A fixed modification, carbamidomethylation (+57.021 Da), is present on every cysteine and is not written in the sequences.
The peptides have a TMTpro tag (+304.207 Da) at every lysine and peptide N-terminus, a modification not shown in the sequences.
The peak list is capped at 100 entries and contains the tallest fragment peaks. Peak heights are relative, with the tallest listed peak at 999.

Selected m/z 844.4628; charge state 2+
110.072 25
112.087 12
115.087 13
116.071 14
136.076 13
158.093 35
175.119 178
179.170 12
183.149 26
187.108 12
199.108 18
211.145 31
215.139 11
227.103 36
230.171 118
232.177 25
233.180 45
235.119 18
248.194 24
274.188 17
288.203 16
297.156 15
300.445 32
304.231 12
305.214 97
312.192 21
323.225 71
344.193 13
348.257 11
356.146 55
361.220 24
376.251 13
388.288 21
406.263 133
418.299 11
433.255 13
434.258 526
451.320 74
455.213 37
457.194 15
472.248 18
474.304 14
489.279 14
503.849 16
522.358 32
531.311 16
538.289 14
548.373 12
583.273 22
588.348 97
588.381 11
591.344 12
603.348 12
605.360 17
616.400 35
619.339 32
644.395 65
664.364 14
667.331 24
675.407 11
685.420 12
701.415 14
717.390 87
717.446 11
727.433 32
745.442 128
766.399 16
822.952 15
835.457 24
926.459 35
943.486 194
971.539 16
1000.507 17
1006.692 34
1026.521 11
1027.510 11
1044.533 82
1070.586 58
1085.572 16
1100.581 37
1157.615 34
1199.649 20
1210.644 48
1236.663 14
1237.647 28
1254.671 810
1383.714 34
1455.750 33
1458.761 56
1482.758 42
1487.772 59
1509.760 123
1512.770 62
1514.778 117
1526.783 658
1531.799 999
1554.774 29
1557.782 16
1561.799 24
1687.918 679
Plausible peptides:
1. EPLTPEEVQSVR [very strong, 99%]
Chemical formula: C67[13C]7H123N17[15N]2O25 | Calculated monoisotopic mass: 1686.9113 Da | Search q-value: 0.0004 | From protein: Anamorsin (CIAPIN1, Q6FI81) | Protein positions: 133-144 | Measured neutral mass: 1686.911 Da | Residues the ladder does not order: P5-E6
Annotation: {"immonium R-NH3": 112.087, "y1-NH3": 158.093, "y1": 175.119, "y2": 274.188, "cleaved tag": 305.214, "internal-PLT": 312.192, "y3-NH3": 344.193, "internal-PEE": 356.146, "y3": 361.220, "a1": 406.263, "b1": 434.258, "internal-PEEV": 455.213, "internal-TPEE": 457.194, "y8^2": 472.248, "y4": 489.279, "b2": 531.311, "internal-PLTPE": 538.289, "internal-PEEVQ": 583.273, "y5": 588.348, "a3": 616.400, "b3": 644.395, "internal-PLTPEE": 667.331, "y6": 717.390, "a4": 717.446, "b4-H2O": 727.433, "b4": 745.442, "prec-H2O^2": 835.457, "y8-NH3": 926.459, "y8": 943.486, "b6": 971.539, "y9-H2O": 1026.521, "y9-NH3": 1027.510, "y9": 1044.533, "b7": 1100.581, "y10": 1157.615, "b8": 1199.649, "y11-H2O": 1236.663, "y11-NH3": 1237.647, "y11": 1254.671, "prec": 1687.918}

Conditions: The sample is from Homo sapiens. Cleaved with trypsin. Tandem mass spectra were obtained on Q Exactive HF-X. Fragments with a clear isotope pattern were recalculated as singly charged ions.